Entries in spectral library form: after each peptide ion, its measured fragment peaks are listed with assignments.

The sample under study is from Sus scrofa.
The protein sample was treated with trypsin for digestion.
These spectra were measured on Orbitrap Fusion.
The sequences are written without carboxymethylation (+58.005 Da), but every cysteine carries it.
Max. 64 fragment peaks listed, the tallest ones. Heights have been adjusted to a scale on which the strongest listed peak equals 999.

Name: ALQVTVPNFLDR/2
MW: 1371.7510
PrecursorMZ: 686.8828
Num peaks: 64
120.080 75 Imm-F
129.102 41
136.076 51
157.133 121 a2
173.128 49 VT-CO internal
173.497 305
173.507 70
175.119 126 y1
178.087 23
182.129 24
183.113 21 VT-H2O internal
185.128 80 b2
187.107 49
200.140 66 QV-CO internal
201.123 32 VT internal
217.081 21
226.118 24
228.134 39 QV internal
242.150 51 LQ internal
244.165 20
254.150 31
270.144 23
282.181 23
290.146 21 y2
311.172 36 VPN internal
313.187 298 b3
329.181 27 QVT internal
341.220 24 LQV internal
367.235 58
369.214 62
381.203 29 y6++
412.255 48 b4
478.266 20
495.293 118 b5-H2O
513.303 41 b5
562.258 36
585.819 137 y10-H2O++
594.363 54 b6-H2O
661.328 23
662.335 70
664.347 24 y5
744.371 39 y6-NH3
761.396 999 y6
776.350 21
777.356 61
788.344 28
789.346 41
830.429 56
831.447 20
860.464 261 y7
887.453 155
923.419 44
924.431 85
925.422 100
961.512 673 y8
986.528 41
987.504 23
1060.580 381 y9
1110.546 36
1167.567 26
1168.548 27
1171.596 25
1188.648 37 y10
1189.628 23
Confidence: 99%

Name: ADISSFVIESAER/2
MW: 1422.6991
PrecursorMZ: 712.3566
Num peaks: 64
141.065 28
159.076 35 a2
173.129 25 IS-CO internal
173.470 242
173.506 33
175.118 90 y1
187.071 80 b2
201.123 116 IS internal
235.107 24 SF internal
254.149 25
270.145 25
272.161 37 a3
298.139 35 DIS-H2O internal
300.155 149 b3
304.128 56 SSF-H2O internal
304.162 31 y2
316.153 33 DIS internal
322.140 23 SSF internal
342.165 50
343.125 44
369.176 72 b4-H2O
375.198 76 y3
387.188 119 b4
403.161 35
421.208 45 SSFV internal
438.198 35
456.209 53 b5-H2O
462.231 287 y4
472.182 30
474.247 51
490.194 64
508.205 56
510.261 31 y9-H2O++
534.291 56
573.264 33 y5-H2O
575.285 29
585.268 43
589.264 43
591.274 478 y5
593.293 26 a6
603.279 109 b6-H2O
607.274 43
621.291 81 b6
692.367 24 a7
702.345 52 b7-H2O
704.358 999 y6
720.358 82 b7
764.317 41
785.416 24 y7-H2O
800.325 46
803.427 975 y7
877.395 47
913.416 30
930.922 49
950.494 680 y8
959.432 236
1005.460 24
1019.515 49 y9-H2O
1037.527 702 y9
1088.537 101
1106.550 60 y10-H2O
1118.541 63
1124.559 933 y10
1237.646 63 y11
Confidence: 99%

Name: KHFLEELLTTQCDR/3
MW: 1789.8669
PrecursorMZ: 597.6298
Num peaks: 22
173.414 13
173.420 13
173.451 30
173.459 66
173.490 999
173.506 51
173.532 22
175.119 11 y1
449.247 20 b7++
451.162 17 y3
482.029 11
519.796 22
543.698 14
579.221 26 y4
680.269 52 y5
745.294 11
781.316 94 y6
784.404 21 b6
894.401 21 y7
897.483 46 b7
941.521 22
1010.573 15 b8
Confidence: 99%

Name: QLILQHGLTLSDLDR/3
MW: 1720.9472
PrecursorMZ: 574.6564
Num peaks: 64
147.112 35
173.129 22
173.459 114
173.472 999
173.507 109
175.119 65 y1
197.129 25
199.108 28
201.123 23
214.155 33 a2
227.102 37
242.151 24 b2
359.242 37
401.179 62
403.231 28 y3
404.739 38
405.235 25
413.745 102
436.235 25
471.257 23
481.448 23
486.265 23 y9-H2O++
487.300 109
492.262 24
501.573 28
514.261 72
518.260 28 y4
520.794 28
522.313 24
538.812 26
557.304 25
563.799 50 y10++
568.654 85 prec-H2O+++
569.311 44
600.384 101
605.292 98 y5
617.319 22
619.320 26 y11-NH3++
644.419 27
684.381 39
684.871 25
691.890 24
708.437 32
711.415 24
714.867 33
718.375 47 y6
729.416 58
736.415 36
736.913 49
740.912 40 y13++
752.359 24
755.365 27
772.368 26
772.858 31
797.389 26
819.423 61 y7
826.475 25
849.458 46
871.470 23
969.550 25
970.559 53
989.526 54 y9
1001.568 62
1129.661 22
Confidence: 99%